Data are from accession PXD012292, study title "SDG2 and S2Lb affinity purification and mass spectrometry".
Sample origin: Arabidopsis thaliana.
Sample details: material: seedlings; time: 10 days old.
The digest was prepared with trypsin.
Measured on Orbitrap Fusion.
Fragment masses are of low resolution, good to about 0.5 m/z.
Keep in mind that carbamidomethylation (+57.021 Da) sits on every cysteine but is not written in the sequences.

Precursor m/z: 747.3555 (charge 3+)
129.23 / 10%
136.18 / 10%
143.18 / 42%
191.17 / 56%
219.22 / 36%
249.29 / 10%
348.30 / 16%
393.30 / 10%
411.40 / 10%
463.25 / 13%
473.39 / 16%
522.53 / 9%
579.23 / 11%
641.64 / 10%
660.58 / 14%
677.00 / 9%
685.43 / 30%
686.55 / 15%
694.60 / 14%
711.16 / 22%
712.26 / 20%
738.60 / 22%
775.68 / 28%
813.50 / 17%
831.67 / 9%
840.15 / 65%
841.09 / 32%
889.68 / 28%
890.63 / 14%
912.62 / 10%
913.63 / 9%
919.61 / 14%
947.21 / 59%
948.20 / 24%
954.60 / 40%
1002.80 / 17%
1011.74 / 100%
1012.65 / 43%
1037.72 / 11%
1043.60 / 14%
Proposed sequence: SMEDVEETYIMVKPDGIQR
How sure: firm
Modified residues: none
Formula: C95H154N24O34S2
Monoisotopic mass: 2239.0501 Da
Mass error: -2.4 ppm
Matched intensity: 62%
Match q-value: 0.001
Neutral mass: 2239.045 Da
Termini: one end was not made by the enzyme
Fragment assignments:
129.23 / 10% <unassigned>
136.18 / 10% <imm Y>
143.18 / 42% <unassigned>
191.17 / 56% <a2>
219.22 / 36% <b2>
249.29 / 10% <unassigned>
348.30 / 16% <b3>
393.30 / 10% <unassigned>
411.40 / 10% <unassigned>
463.25 / 13% <b4>
473.39 / 16% <y4>
522.53 / 9% <y9++>
579.23 / 11% <y10++>
641.64 / 10% <unassigned>
660.58 / 14% <y11++>
677.00 / 9% <unassigned>
685.43 / 30% <y6>
686.55 / 15% <y6 13C>
694.60 / 14% <unassigned>
711.16 / 22% <y12++>
712.26 / 20% <unassigned>
738.60 / 22% <unassigned>
775.68 / 28% <y13++>
813.50 / 17% <y7>
831.67 / 9% <unassigned>
840.15 / 65% <y14++>
841.09 / 32% <unassigned>
889.68 / 28% <y15++>
890.63 / 14% <unassigned>
912.62 / 10% <y8>
913.63 / 9% <unassigned>
919.61 / 14% <unassigned>
947.21 / 59% <y16++>
948.20 / 24% <unassigned>
954.60 / 40% <unassigned>
1002.80 / 17% <y17-H2O++>
1011.74 / 100% <y17++>
1012.65 / 43% <unassigned>
1037.72 / 11% <unassigned>
1043.60 / 14% <y9>